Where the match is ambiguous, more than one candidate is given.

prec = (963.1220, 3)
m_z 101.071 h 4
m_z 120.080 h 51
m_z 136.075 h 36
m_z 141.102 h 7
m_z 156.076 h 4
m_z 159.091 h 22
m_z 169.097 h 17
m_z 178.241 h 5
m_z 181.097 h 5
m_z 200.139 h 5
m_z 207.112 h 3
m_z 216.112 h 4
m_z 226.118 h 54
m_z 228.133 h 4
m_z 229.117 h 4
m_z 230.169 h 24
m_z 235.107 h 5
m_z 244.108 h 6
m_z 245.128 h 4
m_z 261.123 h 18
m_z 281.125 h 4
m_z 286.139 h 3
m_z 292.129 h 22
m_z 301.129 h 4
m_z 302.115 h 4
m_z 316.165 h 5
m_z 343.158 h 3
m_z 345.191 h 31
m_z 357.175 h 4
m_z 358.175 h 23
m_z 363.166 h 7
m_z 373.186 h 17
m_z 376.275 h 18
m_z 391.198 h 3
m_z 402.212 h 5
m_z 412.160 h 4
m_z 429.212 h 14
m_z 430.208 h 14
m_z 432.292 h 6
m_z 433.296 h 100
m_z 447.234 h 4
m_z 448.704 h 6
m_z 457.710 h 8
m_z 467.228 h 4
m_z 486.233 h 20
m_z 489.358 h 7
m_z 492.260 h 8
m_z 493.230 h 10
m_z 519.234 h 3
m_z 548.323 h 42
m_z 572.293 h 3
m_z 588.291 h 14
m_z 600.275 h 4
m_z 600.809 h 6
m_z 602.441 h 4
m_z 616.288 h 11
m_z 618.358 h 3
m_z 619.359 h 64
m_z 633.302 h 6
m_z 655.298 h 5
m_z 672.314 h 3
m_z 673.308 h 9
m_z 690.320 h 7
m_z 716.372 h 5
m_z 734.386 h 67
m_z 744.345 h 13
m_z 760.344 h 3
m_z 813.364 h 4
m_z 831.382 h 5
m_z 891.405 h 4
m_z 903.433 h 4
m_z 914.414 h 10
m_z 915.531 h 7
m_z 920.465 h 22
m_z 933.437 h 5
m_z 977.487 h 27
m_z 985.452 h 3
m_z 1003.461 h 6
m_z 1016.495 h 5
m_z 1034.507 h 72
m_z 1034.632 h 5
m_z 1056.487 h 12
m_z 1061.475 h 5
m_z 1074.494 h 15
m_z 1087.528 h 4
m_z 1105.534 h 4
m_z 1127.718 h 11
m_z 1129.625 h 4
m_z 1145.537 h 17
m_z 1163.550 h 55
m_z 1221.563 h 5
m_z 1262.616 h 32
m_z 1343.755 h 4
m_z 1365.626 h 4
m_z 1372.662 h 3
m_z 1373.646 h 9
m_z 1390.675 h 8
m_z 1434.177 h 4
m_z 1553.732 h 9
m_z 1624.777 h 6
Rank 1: (ac)-AFPAGFGWGASTAAYQVEGGWDADGK(tmt) 0.99
Mods: acetylation on the N-terminus and a TMT 6/10/11-plex tag on K26
Formula: C130[13C]4H184N31[15N]O40
Precursor error: -0.4 ppm
Intensity explained: 77%
From protein: Glucosylceramidase beta 3 (gene/pseudogene) (GBA3, A0ABI7ZG03)
Taxon: Felis catus
Neutral mass: 2886.344 Da
Order not fixed by the main ion series: A1-F2, W8-A13
Peaks accounted for:
| m/z | ion |
|---|---|
| 101.07 | immonium Q |
| 120.08 | immonium F |
| 136.08 | immonium Y |
| 141.10 | internal PA-CO |
| 159.09 | immonium W |
| 169.10 | internal PA |
| 200.14 | internal QV-CO |
| 207.11 | internal AY-CO |
| 216.11 | internal GW-CO |
| 226.12 | internal PAG |
| 228.13 | internal QV |
| 229.12 | internal VE |
| 230.17 | intact tag |
| 235.11 | internal AY |
| 244.11 | internal GW |
| 245.13 | internal FP |
| 261.12 | b2 |
| 286.14 | internal VEG |
| 292.13 | internal YQ |
| 301.13 | internal GWG |
| 302.12 | internal WD |
| 316.17 | internal FPA |
| 343.16 | internal VEGG |
| 357.18 | internal QVE |
| 358.18 | b3 |
| 363.17 | internal AYQ |
| 373.19 | internal FPAG |
| 376.28 | y1 |
| 391.20 | internal YQV |
| 429.21 | b4 |
| 430.21 | internal PAGFG |
| 433.30 | y2 |
| 486.23 | b5 |
| 548.32 | y3 |
| 616.29 | internal PAGFGW |
| 619.36 | y4 |
| 633.30 | b6 |
| 672.31 | b7-H2O |
| 690.32 | b7 |
| 716.37 | y5-H2O |
| 734.39 | y5 |
| 903.43 | y6-NH3 |
| 920.47 | y6 |
| 977.49 | y7 |
| 1016.50 | y8-H2O |
| 1034.51 | y8 |
| 1145.54 | y9-H2O |
| 1163.55 | y9 |
| 1221.56 | y22-NH3++ |
| 1262.62 | y10 |
| 1372.66 | y11-H2O |
| 1373.65 | y11-NH3 |
| 1390.68 | y11 |
| 1553.73 | y12 |
| 1624.78 | y13 |

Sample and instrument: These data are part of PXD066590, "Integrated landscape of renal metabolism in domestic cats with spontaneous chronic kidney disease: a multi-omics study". Biological source: Felis catus. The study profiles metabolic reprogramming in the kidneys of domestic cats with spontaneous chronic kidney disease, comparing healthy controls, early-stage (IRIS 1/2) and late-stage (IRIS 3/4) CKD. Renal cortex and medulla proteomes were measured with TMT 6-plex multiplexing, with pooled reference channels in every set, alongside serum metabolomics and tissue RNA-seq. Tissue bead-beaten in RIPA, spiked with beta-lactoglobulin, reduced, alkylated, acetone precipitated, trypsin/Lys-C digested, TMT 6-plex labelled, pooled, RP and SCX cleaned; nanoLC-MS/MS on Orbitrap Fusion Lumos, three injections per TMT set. The sample: material: kidney cortex. Protease for the digest: trypsin. The measurements were made on Orbitrap Fusion Lumos.